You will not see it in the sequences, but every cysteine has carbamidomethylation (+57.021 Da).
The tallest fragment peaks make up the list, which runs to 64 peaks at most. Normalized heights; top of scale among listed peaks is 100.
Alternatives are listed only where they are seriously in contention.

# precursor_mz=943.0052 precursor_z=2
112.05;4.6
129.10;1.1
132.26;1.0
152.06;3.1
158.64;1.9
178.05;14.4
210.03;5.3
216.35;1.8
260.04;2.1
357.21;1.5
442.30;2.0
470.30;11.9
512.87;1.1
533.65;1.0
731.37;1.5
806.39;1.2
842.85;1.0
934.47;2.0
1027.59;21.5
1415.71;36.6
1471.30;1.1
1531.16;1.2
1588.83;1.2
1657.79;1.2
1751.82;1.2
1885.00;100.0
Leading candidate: KVEIPGVATTASPSSEVGR
Estimated confidence: 60%
Other candidates: none in contention
Observed mass: 1883.996 Da
Matched peaks:
357.21 b(3)
442.30 a(4)
470.30 b(4)
731.37 y(7)
1415.71 y(15)
1885.00 p

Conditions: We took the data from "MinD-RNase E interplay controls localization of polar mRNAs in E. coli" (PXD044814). Organism(s): Escherichia coli. The study asks which proteins localize E. coli mRNAs to the cell poles. Polar transcripts tagged with MS2 binding sites, or an untagged binding-site control, were expressed in a minicell-producing strain. Proteins bound to MS2-GFP were pulled down from purified minicells with anti-GFP and identified by LC-MS/MS. Experimental condition: strain: chi1488 (minicell-producing); material: minicells (cell poles); extract: anti-GFP pull-down of MS2-GFP-bound RNA, on-bead tryptic digest. Digest: trypsin. Recorded on Q Exactive Plus. These are deconvoluted peaks, so an ion of higher charge, the precursor included, can appear at its 1+ m/z.